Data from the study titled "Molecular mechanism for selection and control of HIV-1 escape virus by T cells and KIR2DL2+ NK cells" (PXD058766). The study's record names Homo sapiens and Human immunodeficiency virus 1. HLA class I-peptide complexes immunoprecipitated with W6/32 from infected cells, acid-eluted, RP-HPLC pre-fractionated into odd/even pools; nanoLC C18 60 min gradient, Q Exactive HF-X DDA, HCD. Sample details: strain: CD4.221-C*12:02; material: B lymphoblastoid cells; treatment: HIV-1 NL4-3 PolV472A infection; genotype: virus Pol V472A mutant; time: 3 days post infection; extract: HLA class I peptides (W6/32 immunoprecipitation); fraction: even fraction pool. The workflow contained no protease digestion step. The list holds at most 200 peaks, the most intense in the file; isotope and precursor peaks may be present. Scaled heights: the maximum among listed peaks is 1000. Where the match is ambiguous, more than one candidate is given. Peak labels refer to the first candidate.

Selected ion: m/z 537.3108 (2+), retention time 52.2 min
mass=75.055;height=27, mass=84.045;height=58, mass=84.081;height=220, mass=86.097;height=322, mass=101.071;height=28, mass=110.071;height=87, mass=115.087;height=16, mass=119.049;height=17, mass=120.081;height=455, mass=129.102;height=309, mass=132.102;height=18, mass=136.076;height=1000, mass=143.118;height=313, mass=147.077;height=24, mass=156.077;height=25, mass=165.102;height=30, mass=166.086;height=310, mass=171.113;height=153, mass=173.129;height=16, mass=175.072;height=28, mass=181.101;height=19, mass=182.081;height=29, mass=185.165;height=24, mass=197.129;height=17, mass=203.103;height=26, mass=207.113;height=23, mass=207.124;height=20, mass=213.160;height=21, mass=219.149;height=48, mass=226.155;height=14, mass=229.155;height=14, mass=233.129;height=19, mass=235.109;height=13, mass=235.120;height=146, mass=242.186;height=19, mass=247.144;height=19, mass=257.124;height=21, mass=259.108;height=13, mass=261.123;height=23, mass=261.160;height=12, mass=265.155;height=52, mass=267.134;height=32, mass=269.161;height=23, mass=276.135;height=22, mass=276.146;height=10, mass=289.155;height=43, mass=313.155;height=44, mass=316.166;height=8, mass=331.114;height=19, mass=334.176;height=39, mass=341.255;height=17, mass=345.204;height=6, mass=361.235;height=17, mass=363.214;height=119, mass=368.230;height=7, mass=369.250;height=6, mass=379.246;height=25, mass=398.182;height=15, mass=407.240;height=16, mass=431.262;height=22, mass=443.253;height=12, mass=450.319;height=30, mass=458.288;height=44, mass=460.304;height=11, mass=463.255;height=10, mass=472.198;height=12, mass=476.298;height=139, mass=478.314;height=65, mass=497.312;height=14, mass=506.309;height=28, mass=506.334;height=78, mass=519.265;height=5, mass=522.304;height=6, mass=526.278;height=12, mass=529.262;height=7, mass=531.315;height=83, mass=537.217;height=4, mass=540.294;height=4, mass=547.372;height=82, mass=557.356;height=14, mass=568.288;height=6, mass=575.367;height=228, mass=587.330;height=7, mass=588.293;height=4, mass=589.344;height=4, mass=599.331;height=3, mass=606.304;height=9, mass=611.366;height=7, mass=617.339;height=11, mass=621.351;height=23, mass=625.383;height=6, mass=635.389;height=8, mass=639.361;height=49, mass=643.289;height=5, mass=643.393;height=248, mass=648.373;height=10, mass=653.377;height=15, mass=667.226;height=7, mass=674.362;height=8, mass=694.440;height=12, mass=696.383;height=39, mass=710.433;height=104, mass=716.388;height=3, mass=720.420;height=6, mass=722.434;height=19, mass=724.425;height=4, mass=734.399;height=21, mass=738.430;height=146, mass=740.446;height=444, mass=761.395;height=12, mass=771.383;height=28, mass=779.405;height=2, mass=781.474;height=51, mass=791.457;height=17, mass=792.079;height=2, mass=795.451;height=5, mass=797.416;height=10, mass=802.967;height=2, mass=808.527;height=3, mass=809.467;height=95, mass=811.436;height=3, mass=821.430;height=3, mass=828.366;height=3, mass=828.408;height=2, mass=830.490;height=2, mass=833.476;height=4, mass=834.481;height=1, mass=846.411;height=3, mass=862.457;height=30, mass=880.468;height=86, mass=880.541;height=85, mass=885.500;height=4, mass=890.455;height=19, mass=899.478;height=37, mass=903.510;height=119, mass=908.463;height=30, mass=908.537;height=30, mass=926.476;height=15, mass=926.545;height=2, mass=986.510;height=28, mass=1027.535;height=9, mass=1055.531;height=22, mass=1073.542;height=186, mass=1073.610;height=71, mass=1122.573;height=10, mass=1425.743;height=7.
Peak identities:
136.076  imm Y
120.081  imm F
740.446  y6
86.097  imm L/I
143.118  a2
166.086  y1
643.393  y5
575.367  int. PHKLV
84.081  imm K-NH3
171.113  b2
235.120  int. PH
476.298  int. PHKL
363.214  int. PHK
903.510  y7
809.467  b7
110.071  imm H
880.541  a8
506.334  y4
1073.610  parent
478.314  int. HKLV
265.155  y2
781.474  a7
334.176  b3
696.383  b6
908.537  b8
379.246  int. HKL
185.165  int. LV-CO
261.123  int. YP
213.160  int. LV
207.124  int. PH-CO
242.186  int. KL
233.129  int. YP-CO
247.144  y2-H2O
791.457  b7-H2O
341.255  int. KLV
398.182  int. YPH
526.278  int. YPHK
316.166  b3-H2O
568.288  b5
540.294  a5
First choice: GIYPHKLVF [0.99]
Mods: none
Elemental formula: C54H80N12O11
Theoretical neutral mass: 1072.6070 Da
Explained intensity: 67%
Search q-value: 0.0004
Neutral mass: 1072.607 Da
Order not fixed by the main ion series: G1-I2
Likely interfering peptide: SSKKWGSFF, charge 2, m/z 537.28; its peaks: b2 175.072, y2 313.155, b4 431.262, b5 617.339, y5 643.289, b6 674.362, b7 761.395, y6 771.383, y7 899.478, b8 908.463, y8 986.510